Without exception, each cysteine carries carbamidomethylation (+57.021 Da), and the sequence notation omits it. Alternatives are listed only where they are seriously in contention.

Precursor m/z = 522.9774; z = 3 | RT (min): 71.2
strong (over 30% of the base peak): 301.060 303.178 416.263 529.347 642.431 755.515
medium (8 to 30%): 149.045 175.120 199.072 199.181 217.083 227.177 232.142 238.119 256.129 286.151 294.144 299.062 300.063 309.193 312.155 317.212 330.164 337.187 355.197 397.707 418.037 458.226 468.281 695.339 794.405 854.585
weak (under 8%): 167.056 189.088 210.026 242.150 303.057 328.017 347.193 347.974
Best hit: [Acetyl]-SSLQPGTVLILLAGR (85%)
Share of listed intensity explained: 73% | Backbone bonds with an ion: 11 of 14 | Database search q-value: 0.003 | Observed mass: 1565.910 Da | Stretches of unproven order: S1-S2, P5-T7
Identified fragments:
529.347	y5
642.431	y6
416.263	y4
755.515	y7
303.178	y3
199.072	b2-H2O
458.226	b4
312.155	b3-H2O
199.181	int LI-CO
238.119	int PGT-H2O
468.281	int PGTVL
217.083	b2
227.177	int LI
794.405	b8-H2O
232.142	y2
175.120	y1
330.164	b3
355.197	int PGTV
695.339	b7-H2O
854.585	y8
286.151	y3-NH3
256.129	int PGT
242.150	int LQ
189.088	a2

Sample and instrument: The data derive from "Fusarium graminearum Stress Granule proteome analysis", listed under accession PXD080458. Sample source (organism): Fusarium graminearum. Conditions of this sample: extract: stress granule-enriched fraction. Cleaved with trypsin. The mass spectrometer used for acquisition was Q Exactive.